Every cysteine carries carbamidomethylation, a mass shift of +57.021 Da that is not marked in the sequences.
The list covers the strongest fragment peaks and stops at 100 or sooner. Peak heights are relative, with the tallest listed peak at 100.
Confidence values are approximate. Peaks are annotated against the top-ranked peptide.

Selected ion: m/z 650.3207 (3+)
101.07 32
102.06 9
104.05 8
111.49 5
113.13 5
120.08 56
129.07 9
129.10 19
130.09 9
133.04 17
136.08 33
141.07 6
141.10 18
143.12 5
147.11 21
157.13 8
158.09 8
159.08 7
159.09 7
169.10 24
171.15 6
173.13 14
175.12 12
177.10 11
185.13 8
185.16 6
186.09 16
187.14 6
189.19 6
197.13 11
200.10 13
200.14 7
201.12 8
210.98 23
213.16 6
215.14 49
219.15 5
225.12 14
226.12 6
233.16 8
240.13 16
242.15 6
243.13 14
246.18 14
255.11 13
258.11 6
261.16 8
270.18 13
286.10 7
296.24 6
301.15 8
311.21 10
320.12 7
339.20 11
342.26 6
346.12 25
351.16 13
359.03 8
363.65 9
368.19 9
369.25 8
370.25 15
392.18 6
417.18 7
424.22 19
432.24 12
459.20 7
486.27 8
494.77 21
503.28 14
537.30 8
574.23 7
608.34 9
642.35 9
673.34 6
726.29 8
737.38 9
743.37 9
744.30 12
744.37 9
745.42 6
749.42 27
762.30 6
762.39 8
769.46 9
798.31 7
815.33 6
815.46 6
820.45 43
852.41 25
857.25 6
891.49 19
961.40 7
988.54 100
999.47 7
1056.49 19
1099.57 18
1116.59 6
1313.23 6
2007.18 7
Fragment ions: 101.07: Imm-Q; 102.06: Imm-E; 120.08: Imm-F; 129.10: y1-H2O; 130.09: y1-NH3; 133.04: Imm-C(cam); 147.11: y1; 158.09: a2; 186.09: b2; 240.13: internal PAA; 242.15: internal AAV; 246.18: y2; 258.11: internal AGE; 301.15: internal TAQ; 339.20: internal PAAV; 346.12: b3; 368.19: internal AQPA; 432.24: y4; 459.20: b4; 486.27: y10-NH3++; 494.77: y10++; 503.28: y5; 574.23: b5; 744.30: b7-H2O; 749.42: y7; 762.30: b7; 815.33: b8-H2O; 820.45: y8; 891.49: y9; 961.40: b9; 988.54: y10; 1099.57: y11-NH3; 1116.59: y11
Peptide call: ANCIDSTAQPAAVFAGEVK, probability 0.99
PTMs: only the fixed ones | Precursor error: +2.2 ppm | Matched intensity: 46% | Bonds covered: 14 of 18 | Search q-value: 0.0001 | Source protein: rRNA 2'-O-methyltransferase fibrillarin (LOC116297154, A0A6P8I952) | Residues: 243-261 | Order not fixed by the main ion series: A1-N2, S6-T7, V13-F14, G16-E17
Probably co-isolated: ELGFDEAINYK (2+), giving 243.13: b2; 424.22: y3; 537.30: y4; 608.34: y5; 737.38: y6; 852.41: y7; 999.47: y8; 1056.49: y9

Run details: Sample: Actinia fragacea. Conditions of this sample: material: nematocysts; extract: SDT buffer protein extract, trypsin digest. For digestion, trypsin was used. Mass spectrometer: Q Exactive HF.